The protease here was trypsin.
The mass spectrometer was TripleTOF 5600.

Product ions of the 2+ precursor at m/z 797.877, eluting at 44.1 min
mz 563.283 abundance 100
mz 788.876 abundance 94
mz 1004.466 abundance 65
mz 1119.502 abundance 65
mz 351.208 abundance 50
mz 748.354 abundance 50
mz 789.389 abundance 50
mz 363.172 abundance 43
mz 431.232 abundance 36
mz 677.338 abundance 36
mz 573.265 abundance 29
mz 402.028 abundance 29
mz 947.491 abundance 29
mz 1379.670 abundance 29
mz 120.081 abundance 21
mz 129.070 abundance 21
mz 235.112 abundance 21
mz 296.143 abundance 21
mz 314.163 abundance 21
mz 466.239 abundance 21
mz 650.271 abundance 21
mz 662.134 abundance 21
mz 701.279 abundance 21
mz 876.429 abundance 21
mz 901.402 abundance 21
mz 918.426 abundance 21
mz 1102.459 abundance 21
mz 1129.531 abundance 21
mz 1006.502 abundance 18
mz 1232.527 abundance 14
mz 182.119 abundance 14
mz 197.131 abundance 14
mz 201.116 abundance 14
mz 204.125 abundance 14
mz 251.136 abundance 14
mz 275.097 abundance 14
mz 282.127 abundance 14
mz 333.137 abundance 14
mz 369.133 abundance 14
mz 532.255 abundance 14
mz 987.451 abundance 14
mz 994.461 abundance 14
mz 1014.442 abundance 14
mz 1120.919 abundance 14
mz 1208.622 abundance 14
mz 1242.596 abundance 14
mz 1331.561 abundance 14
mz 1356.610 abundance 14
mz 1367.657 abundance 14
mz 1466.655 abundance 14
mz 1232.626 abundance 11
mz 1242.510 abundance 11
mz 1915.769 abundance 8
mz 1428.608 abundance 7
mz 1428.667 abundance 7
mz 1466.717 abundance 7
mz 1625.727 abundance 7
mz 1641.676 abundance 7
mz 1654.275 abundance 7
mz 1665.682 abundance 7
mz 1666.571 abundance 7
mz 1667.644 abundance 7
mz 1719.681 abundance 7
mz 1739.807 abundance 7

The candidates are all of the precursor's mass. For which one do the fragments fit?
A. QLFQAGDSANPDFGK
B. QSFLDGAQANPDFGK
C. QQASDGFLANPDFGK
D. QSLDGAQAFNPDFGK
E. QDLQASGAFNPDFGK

Answer: B (QSFLDGAQANPDFGK).

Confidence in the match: confident
Identified fragments:
m/z 120.081: imm(F)
m/z 351.208: y3
m/z 363.172: b3
m/z 466.239: y4
m/z 563.283: y5
m/z 573.265: b5-H2O
m/z 677.338: y6
m/z 748.354: y7
m/z 788.876: prec-H2O++
m/z 876.429: y8
m/z 901.402: b9-NH3
m/z 918.426: b9
m/z 987.451: y10-NH3
m/z 1004.466: y10
m/z 1102.459: y11-NH3
m/z 1119.502: y11
m/z 1129.531: b11
m/z 1379.670: y13
m/z 1466.717: y14